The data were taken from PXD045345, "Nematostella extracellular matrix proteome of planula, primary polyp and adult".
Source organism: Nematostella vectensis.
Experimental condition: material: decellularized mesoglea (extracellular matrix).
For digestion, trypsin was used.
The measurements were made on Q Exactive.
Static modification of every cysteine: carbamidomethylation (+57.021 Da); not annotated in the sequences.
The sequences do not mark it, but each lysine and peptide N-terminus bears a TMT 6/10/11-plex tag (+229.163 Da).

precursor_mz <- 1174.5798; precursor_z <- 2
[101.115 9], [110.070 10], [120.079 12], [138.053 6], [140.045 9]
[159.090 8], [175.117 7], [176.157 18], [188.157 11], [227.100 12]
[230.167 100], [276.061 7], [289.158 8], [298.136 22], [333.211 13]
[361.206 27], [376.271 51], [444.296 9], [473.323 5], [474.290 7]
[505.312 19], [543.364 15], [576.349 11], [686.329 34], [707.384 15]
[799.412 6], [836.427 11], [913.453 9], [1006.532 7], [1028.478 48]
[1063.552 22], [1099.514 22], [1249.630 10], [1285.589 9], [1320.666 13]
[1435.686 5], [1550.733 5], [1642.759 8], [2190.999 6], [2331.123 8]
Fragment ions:
- y1 +K, 376.271
- y2 +E, 505.312
- y3 +A, 576.349
- y4 +M, 707.384
- y5 +E, 836.427
- y7 +GL, 1006.532
- y8 +G, 1063.552
- y9 +W, 1249.630
- y10 +A, 1320.666
- y11 +D, 1435.686
- b1 +M, 361.206
- b2 +I, 474.290
- b4 +N[Ammonia-loss]D, 686.329
- b5 +I, 799.412
- b6 +N, 913.453
- b7 +D, 1028.478
- b8 +A, 1099.514
- b9 +W, 1285.589
- a1, 333.211
- imm. W, 159.090
- cleaved tag, 230.167
Top candidate: MIN[Ammonia-loss]DINDAWGGLEMAEK
Reliability: 0.40
Next best: none of these 0.60